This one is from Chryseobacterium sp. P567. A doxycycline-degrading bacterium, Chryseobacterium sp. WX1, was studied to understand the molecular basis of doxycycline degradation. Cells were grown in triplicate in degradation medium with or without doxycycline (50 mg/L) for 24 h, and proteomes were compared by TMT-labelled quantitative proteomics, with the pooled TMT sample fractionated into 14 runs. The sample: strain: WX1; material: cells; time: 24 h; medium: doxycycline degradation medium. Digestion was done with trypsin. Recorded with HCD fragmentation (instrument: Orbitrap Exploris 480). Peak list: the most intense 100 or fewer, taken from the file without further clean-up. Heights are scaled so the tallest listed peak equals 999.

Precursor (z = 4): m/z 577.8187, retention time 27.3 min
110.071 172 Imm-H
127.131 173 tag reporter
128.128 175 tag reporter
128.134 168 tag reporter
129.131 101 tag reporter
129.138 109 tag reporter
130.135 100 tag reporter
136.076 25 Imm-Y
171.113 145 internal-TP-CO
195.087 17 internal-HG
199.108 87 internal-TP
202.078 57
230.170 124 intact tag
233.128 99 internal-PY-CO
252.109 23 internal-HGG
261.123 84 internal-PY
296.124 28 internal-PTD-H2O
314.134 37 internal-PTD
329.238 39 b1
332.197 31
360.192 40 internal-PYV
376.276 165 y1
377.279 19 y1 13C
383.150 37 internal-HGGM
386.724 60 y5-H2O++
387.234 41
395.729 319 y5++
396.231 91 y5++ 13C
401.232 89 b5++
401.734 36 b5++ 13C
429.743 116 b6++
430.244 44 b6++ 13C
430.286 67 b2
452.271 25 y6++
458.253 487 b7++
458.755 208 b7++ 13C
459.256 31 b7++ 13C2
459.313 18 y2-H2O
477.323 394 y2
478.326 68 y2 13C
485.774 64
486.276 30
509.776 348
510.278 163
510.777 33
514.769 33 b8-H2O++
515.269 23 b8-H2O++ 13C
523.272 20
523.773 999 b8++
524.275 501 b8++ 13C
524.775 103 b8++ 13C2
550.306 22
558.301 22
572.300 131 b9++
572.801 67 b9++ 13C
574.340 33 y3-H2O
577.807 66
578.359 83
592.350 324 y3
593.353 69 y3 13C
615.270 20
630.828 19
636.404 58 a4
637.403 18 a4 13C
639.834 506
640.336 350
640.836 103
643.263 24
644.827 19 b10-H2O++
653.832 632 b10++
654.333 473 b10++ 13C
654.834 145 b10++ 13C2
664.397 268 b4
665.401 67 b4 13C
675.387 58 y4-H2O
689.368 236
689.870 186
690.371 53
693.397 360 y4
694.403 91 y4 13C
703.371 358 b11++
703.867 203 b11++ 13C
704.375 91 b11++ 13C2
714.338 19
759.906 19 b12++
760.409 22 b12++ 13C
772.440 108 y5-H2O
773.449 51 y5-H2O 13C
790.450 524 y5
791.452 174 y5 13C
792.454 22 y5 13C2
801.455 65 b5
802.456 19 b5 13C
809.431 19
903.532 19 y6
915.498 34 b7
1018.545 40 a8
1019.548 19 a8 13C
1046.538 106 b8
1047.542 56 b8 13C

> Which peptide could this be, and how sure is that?
[+229.1629]-VTPHHGGMPYVLPTDTK[+229.1629]
Match confidence: secure, 99%

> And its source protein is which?
Dipeptidase (QX233_09550, A0AAJ1R335, Chryseobacterium gambrini), residues 363 to 379 (shared; other genes: 2).

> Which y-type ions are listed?
y1, y2, y3, y4, y5 and y6.

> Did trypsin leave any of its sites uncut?
Missed sites: 0.